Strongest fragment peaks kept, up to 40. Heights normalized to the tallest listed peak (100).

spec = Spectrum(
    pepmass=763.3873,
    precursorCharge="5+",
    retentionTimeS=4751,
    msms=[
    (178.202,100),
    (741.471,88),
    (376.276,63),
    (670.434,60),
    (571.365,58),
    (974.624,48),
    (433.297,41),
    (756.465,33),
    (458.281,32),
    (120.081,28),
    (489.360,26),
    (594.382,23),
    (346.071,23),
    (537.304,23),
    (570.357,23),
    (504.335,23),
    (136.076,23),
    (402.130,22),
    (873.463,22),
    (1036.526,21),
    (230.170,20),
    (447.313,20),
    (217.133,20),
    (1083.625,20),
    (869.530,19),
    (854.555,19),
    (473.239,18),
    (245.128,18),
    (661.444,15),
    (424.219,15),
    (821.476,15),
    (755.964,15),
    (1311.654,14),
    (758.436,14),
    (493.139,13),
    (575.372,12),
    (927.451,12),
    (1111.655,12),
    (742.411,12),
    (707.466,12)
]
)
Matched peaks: 376.276 y1, 433.297 y2, 570.357 y3, 758.436 y5, 873.463 y6, 1036.526 y7, 1311.654 y9, 458.281 b2, 571.365 b3, 670.434 b4, 741.471 b5, 854.555 b6, 1083.625 b8, 217.133 PF-CO internal, 245.128 PF internal, 473.239 DPFI internal, 120.081 F immonium, 136.076 Y immonium, 230.170 cleaved tag
Candidate: (tmt)-VEIVAINDPFIDLNYM(ox)VYM(ox)FQYDSTHGK(tmt)
Match probability: 90%
Runners-up: none
Elemental formula: C169[13C]8H264N36[15N]2O51S2; Monoisotopic mass: 3811.8883 Da; Matched intensity: 55%; Measured neutral mass: 3811.900 Da

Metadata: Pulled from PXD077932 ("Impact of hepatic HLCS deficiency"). organism=Mus musculus. The sample: run type: fraction series; material: liver; genotype: Hlcs floxed; time: 24 h fasted; tmt mix: eGFP-injected control and iCre-injected Hlcs liver knockout; fraction: 10. Protease: trypsin. Instrument = Orbitrap Fusion Lumos; fragmentation = HCD.